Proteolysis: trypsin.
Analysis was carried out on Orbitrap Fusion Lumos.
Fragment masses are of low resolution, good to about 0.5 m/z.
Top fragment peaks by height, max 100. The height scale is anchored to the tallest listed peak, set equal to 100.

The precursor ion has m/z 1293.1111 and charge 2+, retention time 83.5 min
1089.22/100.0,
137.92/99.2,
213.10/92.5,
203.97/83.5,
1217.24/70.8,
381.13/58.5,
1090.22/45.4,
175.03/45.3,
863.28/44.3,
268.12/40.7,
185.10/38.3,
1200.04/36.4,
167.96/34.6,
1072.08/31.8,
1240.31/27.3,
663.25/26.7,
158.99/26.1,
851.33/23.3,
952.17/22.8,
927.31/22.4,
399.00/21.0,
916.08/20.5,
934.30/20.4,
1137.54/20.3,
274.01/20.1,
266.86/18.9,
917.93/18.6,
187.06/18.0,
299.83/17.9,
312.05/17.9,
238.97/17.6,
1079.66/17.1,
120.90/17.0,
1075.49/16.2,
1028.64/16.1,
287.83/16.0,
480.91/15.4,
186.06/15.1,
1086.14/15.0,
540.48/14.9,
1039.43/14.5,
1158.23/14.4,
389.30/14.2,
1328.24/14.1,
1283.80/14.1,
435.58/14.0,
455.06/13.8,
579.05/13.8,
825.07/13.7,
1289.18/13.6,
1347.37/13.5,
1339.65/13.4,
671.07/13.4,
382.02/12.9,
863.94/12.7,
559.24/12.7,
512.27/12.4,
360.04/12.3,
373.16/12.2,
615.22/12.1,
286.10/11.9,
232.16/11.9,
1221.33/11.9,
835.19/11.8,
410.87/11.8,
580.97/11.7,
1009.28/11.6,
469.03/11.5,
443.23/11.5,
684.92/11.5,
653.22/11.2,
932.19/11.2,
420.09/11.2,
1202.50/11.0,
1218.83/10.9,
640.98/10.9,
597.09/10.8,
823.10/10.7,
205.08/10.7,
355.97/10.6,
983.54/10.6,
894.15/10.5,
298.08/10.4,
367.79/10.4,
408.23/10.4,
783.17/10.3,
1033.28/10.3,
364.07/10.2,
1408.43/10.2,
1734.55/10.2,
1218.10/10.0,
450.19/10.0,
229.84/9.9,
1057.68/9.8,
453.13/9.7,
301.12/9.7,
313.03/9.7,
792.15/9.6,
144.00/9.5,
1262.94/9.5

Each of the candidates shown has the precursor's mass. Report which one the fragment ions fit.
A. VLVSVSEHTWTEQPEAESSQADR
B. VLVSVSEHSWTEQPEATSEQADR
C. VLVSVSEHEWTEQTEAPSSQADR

Answer: A
The matched b and y ions number 14 for A, 7 for B and 8 for C.

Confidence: confident
Identified fragments: {"158.99": "imm(W)", "175.03": "y1", "185.10": "a2", "213.10": "b2", "312.05": "b3", "381.13": "b4-H2O", "382.02": "b4-H2O 13C", "399.00": "b4", "663.25": "y6", "792.15": "y7", "851.33": "b8", "863.28": "y8", "934.30": "b9-H2O", "1089.22": "y10", "1090.22": "y10 13C", "1137.54": "y20(2+)", "1217.24": "y11", "1218.10": "y11 13C", "1734.55": "y15"}